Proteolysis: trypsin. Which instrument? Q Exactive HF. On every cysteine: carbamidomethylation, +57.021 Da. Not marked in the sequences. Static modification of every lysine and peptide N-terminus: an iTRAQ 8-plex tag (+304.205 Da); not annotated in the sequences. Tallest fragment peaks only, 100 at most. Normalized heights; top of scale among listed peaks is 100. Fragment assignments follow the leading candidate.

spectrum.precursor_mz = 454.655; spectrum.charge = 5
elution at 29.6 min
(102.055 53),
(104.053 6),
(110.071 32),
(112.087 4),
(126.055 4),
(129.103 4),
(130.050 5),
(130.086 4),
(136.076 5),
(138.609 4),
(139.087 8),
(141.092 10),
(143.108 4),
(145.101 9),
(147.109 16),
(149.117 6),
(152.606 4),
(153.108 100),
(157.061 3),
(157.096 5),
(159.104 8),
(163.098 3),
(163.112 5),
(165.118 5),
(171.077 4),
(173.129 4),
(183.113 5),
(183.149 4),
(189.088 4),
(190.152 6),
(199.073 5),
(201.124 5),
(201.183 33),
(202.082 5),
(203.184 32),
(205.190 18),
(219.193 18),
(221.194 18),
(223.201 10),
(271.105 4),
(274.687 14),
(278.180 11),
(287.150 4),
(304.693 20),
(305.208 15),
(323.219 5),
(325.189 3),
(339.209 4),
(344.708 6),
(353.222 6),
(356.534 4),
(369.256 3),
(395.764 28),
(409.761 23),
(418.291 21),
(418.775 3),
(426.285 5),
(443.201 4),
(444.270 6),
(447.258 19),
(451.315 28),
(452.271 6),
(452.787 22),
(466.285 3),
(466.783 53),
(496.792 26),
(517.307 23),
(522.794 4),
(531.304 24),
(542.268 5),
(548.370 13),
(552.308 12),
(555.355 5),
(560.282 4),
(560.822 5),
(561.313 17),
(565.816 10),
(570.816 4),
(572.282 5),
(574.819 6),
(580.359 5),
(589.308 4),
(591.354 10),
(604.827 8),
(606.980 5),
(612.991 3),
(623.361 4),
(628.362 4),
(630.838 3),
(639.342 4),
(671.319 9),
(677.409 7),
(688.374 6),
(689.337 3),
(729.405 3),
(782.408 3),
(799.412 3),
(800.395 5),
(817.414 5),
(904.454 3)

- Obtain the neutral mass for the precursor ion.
  2268.239 Da, which is the difference m/z − 1.00728 multiplied by 5.

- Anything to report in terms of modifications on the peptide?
  Negative.

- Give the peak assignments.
  y1 +K	451.315
y3 +GD	623.361
y5 2+ +NR	447.258
y6 2+ +V	496.792
y7 2+ +E	561.313
y8 2+ +S	604.827
b2 2+ +FR	304.693
b3 2+ +P	353.222
b4 2+ +L	409.761
b5 2+ +N	466.783
b6 2+ +E	531.304
b7 2+ +S	574.819
b8 2+ +E	639.342
b13 3+	606.980
y7-H2O 2+	552.308
b2-NH3	591.354
b3-NH3 2+	344.708
b6-NH3 2+	522.794
b7-H2O 2+	565.816
internal-PLN	325.189
internal-NRGD	443.201
imm. E	102.055
imm. R-NH3	112.087

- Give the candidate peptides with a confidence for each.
  FRPLNESEVNRGDK
Reliability: 0.99
Alternative assignments: none found

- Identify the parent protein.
  Kinesin-like protein (KIF5B, A0A452F874), residues 15 to 28.